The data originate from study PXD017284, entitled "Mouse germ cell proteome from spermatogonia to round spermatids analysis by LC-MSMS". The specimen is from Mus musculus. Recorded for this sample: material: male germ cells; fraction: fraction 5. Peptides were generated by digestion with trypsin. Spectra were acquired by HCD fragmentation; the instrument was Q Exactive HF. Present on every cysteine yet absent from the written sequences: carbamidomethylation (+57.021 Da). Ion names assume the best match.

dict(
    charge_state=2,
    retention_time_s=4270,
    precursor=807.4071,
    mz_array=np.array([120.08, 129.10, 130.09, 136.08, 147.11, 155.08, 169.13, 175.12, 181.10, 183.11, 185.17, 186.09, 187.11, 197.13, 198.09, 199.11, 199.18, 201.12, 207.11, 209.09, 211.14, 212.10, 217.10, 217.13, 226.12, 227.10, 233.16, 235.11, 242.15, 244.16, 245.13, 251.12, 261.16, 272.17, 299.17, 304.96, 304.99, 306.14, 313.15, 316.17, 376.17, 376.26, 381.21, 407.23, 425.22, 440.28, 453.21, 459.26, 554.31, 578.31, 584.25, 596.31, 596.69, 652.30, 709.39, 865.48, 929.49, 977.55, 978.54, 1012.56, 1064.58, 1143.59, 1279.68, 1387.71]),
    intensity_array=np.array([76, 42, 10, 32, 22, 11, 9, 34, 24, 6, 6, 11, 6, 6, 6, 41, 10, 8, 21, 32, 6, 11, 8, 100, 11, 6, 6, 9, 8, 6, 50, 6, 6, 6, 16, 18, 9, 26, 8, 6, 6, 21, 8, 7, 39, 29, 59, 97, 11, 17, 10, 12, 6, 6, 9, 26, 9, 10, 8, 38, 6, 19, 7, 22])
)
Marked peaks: 217.13 (internal PF-CO); 459.26 (y4); 120.08 (imm F); 453.21 (b4-H2O); 245.13 (internal PF); 129.10 (y1-H2O); 199.11 (a2); 1012.56 (y9); 209.09 (b2-H2O); 865.48 (y8); 306.14 (b3-H2O); 1387.71 (y12); 147.11 (y1); 1143.59 (y10); 578.31 (y5-H2O); 596.31 (y5); 212.10 (internal PN); 130.09 (y1-NH3); 584.25 (b5-H2O); 709.39 (y6); 313.15 (internal PNT); 407.23 (internal GVLH); 376.17 (internal PFM); 227.10 (b2)
Sequence: EPPFMFGVLHPNTK
Certainty: 0.99
Modified residues: none
Formula: C76H112N18O19S
Calculated mass: 1612.8072 Da
Error: -4.7 ppm
Intensity explained: 61%
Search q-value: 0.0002